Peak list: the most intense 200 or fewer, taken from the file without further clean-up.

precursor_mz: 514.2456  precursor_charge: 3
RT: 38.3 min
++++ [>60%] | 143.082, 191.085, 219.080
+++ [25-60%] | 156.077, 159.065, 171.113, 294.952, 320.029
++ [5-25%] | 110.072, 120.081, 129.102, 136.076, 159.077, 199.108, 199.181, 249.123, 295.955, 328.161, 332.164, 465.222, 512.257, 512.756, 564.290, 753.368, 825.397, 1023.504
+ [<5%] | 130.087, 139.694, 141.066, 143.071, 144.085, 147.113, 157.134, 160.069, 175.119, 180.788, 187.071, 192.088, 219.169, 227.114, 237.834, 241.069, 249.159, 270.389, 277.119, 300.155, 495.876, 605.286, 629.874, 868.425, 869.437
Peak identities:
156.077,y1 +H
227.114,y2 +A
328.161,y3 +T
465.222,y4 +H
564.290,y5 +V
825.397,y7 +NF
1023.504,y9 +PT
512.257,y9^2+
605.286,y11^2+ +GE
219.080,b2 +SM
332.164,b3 +I
191.085,a2
159.077,GE-CO internal
171.113,IG internal
187.071,GE internal
199.108,PT internal
300.155,IGE internal
110.072,Imm-H
120.081,Imm-F
192.088,a2 M+1
512.756,y9^2+ M+1
Call: SMIGEPTNFVHTAH - 99%
Molecular formula: C67H101N19O21S
Error: +0.6 ppm
Matched intensity: 51%
Backbone bonds with an ion: 9 of 13
Organism: Homo sapiens
Observed mass: 1539.715 Da
Residues the ladder does not order: S1-M2, G4-E5, P6-T7, N8-F9

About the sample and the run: Sample origin: Homo sapiens. Fragmented by HCD.